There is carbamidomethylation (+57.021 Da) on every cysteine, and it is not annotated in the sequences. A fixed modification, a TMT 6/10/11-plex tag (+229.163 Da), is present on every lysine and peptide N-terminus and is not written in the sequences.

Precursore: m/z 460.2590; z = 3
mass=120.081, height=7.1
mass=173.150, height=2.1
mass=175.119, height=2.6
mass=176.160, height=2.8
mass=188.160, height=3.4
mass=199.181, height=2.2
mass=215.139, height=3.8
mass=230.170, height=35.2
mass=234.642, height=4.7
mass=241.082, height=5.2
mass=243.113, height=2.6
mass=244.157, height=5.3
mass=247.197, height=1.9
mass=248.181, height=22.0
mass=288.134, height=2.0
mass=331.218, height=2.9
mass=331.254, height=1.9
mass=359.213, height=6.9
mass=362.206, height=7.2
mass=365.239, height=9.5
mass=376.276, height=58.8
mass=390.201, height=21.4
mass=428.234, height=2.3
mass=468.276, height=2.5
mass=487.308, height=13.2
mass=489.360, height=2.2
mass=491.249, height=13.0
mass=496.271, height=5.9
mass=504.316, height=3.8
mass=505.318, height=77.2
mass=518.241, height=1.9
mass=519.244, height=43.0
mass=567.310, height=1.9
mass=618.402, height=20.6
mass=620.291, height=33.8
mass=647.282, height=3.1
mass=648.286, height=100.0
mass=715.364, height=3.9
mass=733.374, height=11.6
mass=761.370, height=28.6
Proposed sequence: CEELLEK
Est. probability: 80%
Other candidates: CEELIEK [20%]
Neutral mass: 1377.755 Da
Assigned peaks (top candidate):
mass=120.081, height=7.1 (?)
mass=173.150, height=2.1 (?)
mass=175.119, height=2.6 (?)
mass=176.160, height=2.8 (?)
mass=188.160, height=3.4 (?)
mass=199.181, height=2.2 (?)
mass=215.139, height=3.8 (?)
mass=230.170, height=35.2 (tag ion)
mass=234.642, height=4.7 (?)
mass=241.082, height=5.2 (?)
mass=243.113, height=2.6 (?)
mass=244.157, height=5.3 (y2-H2O++)
mass=247.197, height=1.9 (?)
mass=248.181, height=22.0 (?)
mass=288.134, height=2.0 (?)
mass=331.218, height=2.9 (?)
mass=331.254, height=1.9 (?)
mass=359.213, height=6.9 (?)
mass=362.206, height=7.2 (a1)
mass=365.239, height=9.5 (?)
mass=376.276, height=58.8 (y1)
mass=390.201, height=21.4 (b1)
mass=428.234, height=2.3 (?)
mass=468.276, height=2.5 (?)
mass=487.308, height=13.2 (y2-H2O)
mass=489.360, height=2.2 (?)
mass=491.249, height=13.0 (a2)
mass=496.271, height=5.9 (?)
mass=504.316, height=3.8 (?)
mass=505.318, height=77.2 (y2)
mass=518.241, height=1.9 (?)
mass=519.244, height=43.0 (b2)
mass=567.310, height=1.9 (?)
mass=618.402, height=20.6 (y3)
mass=620.291, height=33.8 (a3)
mass=647.282, height=3.1 (?)
mass=648.286, height=100.0 (b3)
mass=715.364, height=3.9 (?)
mass=733.374, height=11.6 (a4)
mass=761.370, height=28.6 (b4)

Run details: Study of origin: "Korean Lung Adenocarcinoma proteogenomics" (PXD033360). The origin of the sample is Homo sapiens. Conditions of this sample: material: lung tissue; clinical group: never-smoker lung adenocarcinoma without EGFR or ALK alteration; extract: tryptic peptides, high-pH reversed-phase fraction, global proteome; fraction: 1. Cleaved with trypsin. Fragmentation: HCD; instrument: Q Exactive.